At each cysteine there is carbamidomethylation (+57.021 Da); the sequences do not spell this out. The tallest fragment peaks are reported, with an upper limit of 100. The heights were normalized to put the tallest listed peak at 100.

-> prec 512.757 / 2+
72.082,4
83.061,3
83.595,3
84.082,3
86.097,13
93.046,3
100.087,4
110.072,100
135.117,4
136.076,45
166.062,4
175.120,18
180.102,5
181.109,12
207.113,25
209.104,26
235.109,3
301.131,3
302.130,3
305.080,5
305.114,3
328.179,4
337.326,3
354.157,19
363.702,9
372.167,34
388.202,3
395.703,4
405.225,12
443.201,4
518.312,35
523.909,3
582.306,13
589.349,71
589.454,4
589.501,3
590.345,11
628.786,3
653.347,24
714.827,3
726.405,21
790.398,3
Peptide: AYHALFM[Oxidation]R 98%
Mods: oxidation on M7
Intensity explained: 85%
From protein: Phosphoenolpyruvate carboxykinase (ATP) (SMACR_00695, A0A8S8ZZC0)
Location: 180-187
Species: Sordaria macrospora
Neutral mass: 1023.499 Da
Residues whose order the peaks leave open: A1-Y2, L5-M7
Peaks accounted for: y1 = 175.120, y4 = 582.306, y5 = 653.347, y6 = 790.398, y6++ = 395.703, b2 = 235.109, b3 = 372.167, b4 = 443.201, y3-CH4SO = 405.225, y4-CH4SO = 518.312, y5-CH4SO = 589.349, y6-CH4SO = 726.405, b3-H2O = 354.157, a2 = 207.113, int. HA-CO = 181.109, int. HA = 209.104, int. YH = 301.131, immonium L/I = 86.097, immonium H = 110.072, immonium Y = 136.076

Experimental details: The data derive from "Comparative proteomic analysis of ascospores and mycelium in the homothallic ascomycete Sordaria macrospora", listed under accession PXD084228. The sample was prepared from Sordaria macrospora. Conditions of this sample: genotype: wild type; medium: SWG medium. Proteins were subjected to digestion with trypsin. The measurements used Q Exactive HF as the mass spectrometer and HCD for fragmentation.